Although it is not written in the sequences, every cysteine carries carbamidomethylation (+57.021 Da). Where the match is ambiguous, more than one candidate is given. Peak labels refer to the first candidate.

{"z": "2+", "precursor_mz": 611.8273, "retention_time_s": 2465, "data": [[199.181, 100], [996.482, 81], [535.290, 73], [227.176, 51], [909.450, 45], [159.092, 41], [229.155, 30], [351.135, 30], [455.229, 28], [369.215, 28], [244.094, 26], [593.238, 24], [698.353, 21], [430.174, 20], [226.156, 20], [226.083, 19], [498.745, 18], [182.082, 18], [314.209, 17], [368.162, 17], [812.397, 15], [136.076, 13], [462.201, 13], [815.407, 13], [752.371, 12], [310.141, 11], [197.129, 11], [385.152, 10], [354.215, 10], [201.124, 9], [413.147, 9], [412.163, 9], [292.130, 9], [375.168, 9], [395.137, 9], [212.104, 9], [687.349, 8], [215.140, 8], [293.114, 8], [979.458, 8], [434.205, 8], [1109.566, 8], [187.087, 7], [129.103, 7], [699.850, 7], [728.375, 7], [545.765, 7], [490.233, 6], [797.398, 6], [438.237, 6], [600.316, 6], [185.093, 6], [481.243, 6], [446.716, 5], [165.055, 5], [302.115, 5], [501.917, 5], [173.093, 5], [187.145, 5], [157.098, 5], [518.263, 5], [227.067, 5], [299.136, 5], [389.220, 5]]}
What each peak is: 182.082 = y1, 310.141 = y2, 438.237 = y3, 535.290 = y4, 698.353 = y5, 812.397 = y6, 909.450 = y7, 455.229 = y7^2, 996.482 = y8, 498.745 = y8^2, 1109.566 = y9, 227.176 = b2, 314.209 = b3, 292.130 = y2-H2O, 293.114 = y2-NH3, 518.263 = y4-NH3, 446.716 = y7-NH3^2, 979.458 = y8-NH3, 490.233 = y8-NH3^2, 199.181 = a2, 157.098 = int. SP-CO, 185.093 = int. SP, 201.124 = int. IS, 212.104 = int. PN, 226.156 = int. PK, 299.136 = int. SPN, 354.215 = int. PKQ, 375.168 = int. PNY, 389.220 = int. YPK, 462.201 = int. SPNY, 600.316 = int. PNYPK, 728.375 = int. PNYPKQ, 136.076 = imm(Y)
Top hit: IISPNYPKQY
Conf.: almost certain
Mods: none
Molecular formula: C58H87N13O16
Matched intensity: 62%
Protein's organism: Homo sapiens
Residues the ladder does not order: none

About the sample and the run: Species of origin: Homo sapiens. Enzyme used for proteolysis: chymotrypsin. Fragmentation mode: HCD.